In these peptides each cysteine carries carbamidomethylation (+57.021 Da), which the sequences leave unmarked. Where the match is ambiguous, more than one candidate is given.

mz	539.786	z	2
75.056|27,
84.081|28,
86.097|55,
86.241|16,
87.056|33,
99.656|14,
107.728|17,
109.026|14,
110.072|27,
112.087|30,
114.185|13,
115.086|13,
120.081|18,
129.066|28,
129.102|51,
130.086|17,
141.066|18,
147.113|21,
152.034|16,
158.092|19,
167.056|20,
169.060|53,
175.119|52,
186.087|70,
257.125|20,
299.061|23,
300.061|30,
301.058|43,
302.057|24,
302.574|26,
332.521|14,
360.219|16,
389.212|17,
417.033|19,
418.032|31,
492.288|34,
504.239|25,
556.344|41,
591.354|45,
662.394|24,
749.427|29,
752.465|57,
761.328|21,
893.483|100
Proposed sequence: GQGSSAVFVAR
Estimated confidence: very strong, 99%
Formula: C46H75N15O15 | Theoretical neutral mass: 1077.5567 Da | Cleavages seen: 6 of 10 | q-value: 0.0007 | Measured neutral mass: 1077.557 Da
Peaks accounted for:
- 175.119: y(1)
- 492.288: y(4)
- 591.354: y(5)
- 662.394: y(6)
- 749.427: y(7)
- 893.483: y(9)
- 186.087: b(2)
- 169.060: b(2)-NH3
- 158.092: a(2)
- 112.087: Imm-R-NH3
- 120.081: Imm-F

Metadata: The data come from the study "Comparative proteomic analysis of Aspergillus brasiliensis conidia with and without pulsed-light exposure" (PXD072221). Taxonomy: Aspergillus brasiliensis CBS 101740. The enzyme used for digestion was trypsin. Mass spectrometer: Q Exactive HF.